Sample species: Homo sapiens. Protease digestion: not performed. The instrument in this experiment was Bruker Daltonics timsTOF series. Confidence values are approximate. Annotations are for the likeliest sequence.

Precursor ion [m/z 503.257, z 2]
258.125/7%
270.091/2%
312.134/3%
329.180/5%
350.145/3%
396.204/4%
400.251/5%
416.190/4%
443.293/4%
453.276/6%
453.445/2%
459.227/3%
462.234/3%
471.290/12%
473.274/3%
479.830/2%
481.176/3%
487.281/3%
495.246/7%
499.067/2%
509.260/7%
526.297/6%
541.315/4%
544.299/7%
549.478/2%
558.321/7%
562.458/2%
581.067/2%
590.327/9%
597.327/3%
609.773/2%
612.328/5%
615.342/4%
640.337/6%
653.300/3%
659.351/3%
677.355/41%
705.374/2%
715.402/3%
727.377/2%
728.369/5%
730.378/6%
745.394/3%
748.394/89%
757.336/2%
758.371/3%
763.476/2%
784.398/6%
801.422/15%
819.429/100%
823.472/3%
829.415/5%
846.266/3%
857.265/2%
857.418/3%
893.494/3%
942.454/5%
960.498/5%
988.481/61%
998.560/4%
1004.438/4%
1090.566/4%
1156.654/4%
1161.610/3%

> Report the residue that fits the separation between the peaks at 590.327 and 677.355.
The distance between the peaks is 87.028, which fits the residue mass of serine (S), 87.032.

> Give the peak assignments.
462.234 y4+, 590.327 y5+, 677.355 y6+, 748.394 y7+, 819.429 y8+, 258.125 b2+, 416.190 b4+, 329.180 b6++, 801.422 b8+, 659.351 y6-H2O+, 730.378 y7-H2O+, 640.337 b6-NH3+, 727.377 b7-NH3+, 784.398 b8-NH3+, 400.251 internal ASKI

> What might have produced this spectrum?
WAASKISGW (high)

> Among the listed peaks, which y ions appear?
y4, y5, y6, y7 and y8.

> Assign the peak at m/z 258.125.
The peak at m/z 258.125 is assigned to b2+, which represents the first 2 residues (WA), charge 1+.

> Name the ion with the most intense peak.
The ion y8+ gives the peak at m/z 819.429; it corresponds to the last 8 residues (AASKISGW), charge 1+.

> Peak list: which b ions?
b2, b4, b6 and b8.